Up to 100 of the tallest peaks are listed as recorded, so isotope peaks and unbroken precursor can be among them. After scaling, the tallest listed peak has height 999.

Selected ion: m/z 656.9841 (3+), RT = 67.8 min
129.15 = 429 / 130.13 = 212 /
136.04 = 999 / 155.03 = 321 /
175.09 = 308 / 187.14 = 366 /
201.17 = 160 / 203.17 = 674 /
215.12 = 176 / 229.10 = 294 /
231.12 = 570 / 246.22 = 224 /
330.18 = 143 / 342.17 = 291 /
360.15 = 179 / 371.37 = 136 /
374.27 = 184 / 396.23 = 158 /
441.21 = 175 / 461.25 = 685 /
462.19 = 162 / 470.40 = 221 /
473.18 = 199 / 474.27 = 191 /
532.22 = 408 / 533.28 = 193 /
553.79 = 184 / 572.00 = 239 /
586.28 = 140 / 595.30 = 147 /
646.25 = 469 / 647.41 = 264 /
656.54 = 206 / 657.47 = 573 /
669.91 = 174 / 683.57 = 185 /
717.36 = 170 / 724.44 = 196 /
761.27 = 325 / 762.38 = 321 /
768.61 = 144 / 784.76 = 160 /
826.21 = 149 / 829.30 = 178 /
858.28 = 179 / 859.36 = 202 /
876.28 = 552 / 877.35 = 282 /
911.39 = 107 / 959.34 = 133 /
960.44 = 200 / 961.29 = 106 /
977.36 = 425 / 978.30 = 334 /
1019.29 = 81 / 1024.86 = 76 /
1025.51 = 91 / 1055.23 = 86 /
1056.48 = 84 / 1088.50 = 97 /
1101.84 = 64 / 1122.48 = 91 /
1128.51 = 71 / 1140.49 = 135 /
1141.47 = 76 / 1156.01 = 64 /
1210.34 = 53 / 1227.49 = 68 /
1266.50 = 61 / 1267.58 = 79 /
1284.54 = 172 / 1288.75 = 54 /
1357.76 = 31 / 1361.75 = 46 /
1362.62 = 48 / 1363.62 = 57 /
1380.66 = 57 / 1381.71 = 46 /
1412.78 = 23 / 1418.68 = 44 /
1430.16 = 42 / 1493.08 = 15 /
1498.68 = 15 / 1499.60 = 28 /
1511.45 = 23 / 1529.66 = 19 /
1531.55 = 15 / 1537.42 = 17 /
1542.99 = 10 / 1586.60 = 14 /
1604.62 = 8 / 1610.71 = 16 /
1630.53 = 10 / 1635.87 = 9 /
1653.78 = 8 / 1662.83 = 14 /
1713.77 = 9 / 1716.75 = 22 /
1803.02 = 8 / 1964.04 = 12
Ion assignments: 136.04: Imm-Y; 175.09: y1; 203.17: a2; 229.10: y2-NH3; 231.12: b2; 246.22: y2; 330.18: b3; 374.27: y3; 441.21: b4-H2O; 461.25: y4; 462.19: y4+i; 532.22: y5; 533.28: y5+i; 646.25: y6; 724.44: b7-H2O; 761.27: y7; 829.30: b8; 858.28: y8-H2O; 859.36: y8-NH3; 876.28: y8; 877.35: y8+i; 959.34: y9-H2O; 977.36: y9; 978.30: y9+i; 1140.49: y10; 1141.47: y10+i; 1210.34: y11-NH3; 1227.49: y11; 1266.50: y12-H2O; 1284.54: y12
Peptide call: VMVELLGSYTDDNASQAR, probability 0.99
Theoretical neutral mass: 1967.9259 Da | Precursor error: +2.3 ppm | Cleavages seen: 14 of 17 | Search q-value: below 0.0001 | Neutral mass: 1967.930 Da | Stretches of unproven order: V1-M2, E4-L6

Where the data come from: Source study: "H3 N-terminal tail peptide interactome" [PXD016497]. Species sampled: Xenopus laevis. The sample: material: egg extract; extract: biotinylated H3.3 N-terminal tail peptide pull-down, streptavidin beads. Peptides were produced with trypsin as the protease. The instrument was Orbitrap Fusion, and the fragmentation method was HCD. The fragment scans are low resolution (about ±0.5 m/z).